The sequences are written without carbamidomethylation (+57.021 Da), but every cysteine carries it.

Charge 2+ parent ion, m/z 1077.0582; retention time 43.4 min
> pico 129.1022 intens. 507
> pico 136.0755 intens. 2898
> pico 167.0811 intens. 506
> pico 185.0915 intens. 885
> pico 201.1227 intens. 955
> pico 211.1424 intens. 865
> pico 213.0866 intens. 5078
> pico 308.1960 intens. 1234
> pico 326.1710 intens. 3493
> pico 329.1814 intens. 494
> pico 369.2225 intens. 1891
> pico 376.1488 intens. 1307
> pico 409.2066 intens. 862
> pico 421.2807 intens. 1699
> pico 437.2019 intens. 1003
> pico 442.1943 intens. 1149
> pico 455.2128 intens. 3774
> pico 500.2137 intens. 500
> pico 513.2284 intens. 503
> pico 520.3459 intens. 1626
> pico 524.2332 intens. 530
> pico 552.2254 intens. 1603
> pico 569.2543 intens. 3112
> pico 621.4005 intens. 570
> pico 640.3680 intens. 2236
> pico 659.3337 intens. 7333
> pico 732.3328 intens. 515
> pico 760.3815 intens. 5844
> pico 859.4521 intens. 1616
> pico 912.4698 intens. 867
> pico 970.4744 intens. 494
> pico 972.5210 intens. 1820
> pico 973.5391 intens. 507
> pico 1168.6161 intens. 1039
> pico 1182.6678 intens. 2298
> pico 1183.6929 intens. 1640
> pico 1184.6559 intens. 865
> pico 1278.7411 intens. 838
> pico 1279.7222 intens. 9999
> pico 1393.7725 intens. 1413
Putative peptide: AAYPDLENPPLLVTPSQ[Deamidated]QAK
P(correct): 50%
Competing matches: AAYPDLENPPLLVTPSQQ[Deamidated]AK (40%)
Localization is not certain.
From protein: Arginine--tRNA ligase, cytoplasmic (RARS1, P54136)
Protein's organism: Homo sapiens
Fragment ions (first sequence): 129.1022 [y1-H2O], 136.0755 [immonium Y], 167.0811 [PS-H2O internal], 185.0915 [PS internal], 201.1227 [y2-NH3], 211.1424 [PL internal], 213.0866 [PD internal], 308.1960 [PPL internal], 326.1710 [PDL internal], 329.1814 [y3-NH3], 376.1488 [YPD internal], 421.2807 [PPLL internal], 442.1943 [PSQ[Deamidated]Q internal], 455.2128 [PDLE internal], 500.2137 [b5-H2O], 513.2284 [PSQ[Deamidated]QA internal], 520.3459 [PPLLV internal], 569.2543 [PDLEN internal], 640.3680 [y12++], 659.3337 [y6], 760.3815 [y7], 859.4521 [y8], 972.5210 [y9], 1182.6678 [y11], 1279.7222 [y12], 1393.7725 [y13]

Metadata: The biological source of the sample is Homo sapiens. Digestion enzyme: trypsin. Frag. method: HCD.